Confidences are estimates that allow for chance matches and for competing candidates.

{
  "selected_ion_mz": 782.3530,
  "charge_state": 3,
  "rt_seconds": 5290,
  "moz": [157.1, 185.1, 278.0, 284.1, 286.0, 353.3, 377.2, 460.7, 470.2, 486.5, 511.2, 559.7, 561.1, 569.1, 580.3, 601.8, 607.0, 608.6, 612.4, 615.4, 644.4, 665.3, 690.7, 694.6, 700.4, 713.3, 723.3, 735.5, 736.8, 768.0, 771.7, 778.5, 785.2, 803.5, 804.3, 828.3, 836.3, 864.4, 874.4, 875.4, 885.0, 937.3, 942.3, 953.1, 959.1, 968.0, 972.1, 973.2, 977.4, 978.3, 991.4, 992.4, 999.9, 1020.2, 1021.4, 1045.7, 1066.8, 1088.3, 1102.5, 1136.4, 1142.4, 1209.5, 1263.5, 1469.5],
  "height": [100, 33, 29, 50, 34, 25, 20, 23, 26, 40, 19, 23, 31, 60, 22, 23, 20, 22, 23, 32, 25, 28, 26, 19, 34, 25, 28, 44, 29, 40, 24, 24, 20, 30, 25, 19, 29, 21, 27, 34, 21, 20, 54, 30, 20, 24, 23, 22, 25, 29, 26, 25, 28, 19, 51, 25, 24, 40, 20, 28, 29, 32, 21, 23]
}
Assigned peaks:
y2 +HK: 284.1
y4 +AD: 470.2
y8: 874.4
y9 +M(+15.99): 1021.4
y9^2+: 511.2
y10 +D: 1136.4
y13 +DFA: 1469.5
y13^2+: 735.5
y17^2+: 942.3
y18^2+ +N: 999.9
b2 +AI: 185.1
b9: 991.4
b11 +FA: 1209.5
b14^2+ +DM(+15.99)A: 771.7
y10-H2O^2+: 559.7
a2: 157.1
y5 or y10^2+: 569.1
Shortlist:
* AIYNEDGLDFADM(+15.99)AAYVADHK, 99%
PTMs: oxidation on M13
Precursor mass error: +2.3 ppm
Matched intensity: 35%
Bonds covered: 11 of 20
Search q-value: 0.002
Protein: Glutamate dehydrogenase (gluD, D6GU59)
Organism: Filifactor alocis
Precursor neutral mass: 2344.037 Da

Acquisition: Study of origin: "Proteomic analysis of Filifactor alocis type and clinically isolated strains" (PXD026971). The sample was sourced from Filifactor alocis. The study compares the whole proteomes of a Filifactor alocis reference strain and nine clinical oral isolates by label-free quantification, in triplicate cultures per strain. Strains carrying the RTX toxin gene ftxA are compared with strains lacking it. Sample conditions: material: cells; medium: fastidious anaerobe agar; time: 3 days; extract: tryptic digest (PreOmics iST). The enzyme used for digestion was trypsin. The instrument in this experiment was Orbitrap Fusion; ions were fragmented by HCD. Fragments were measured at unit resolution, so match them within 0.5 m/z.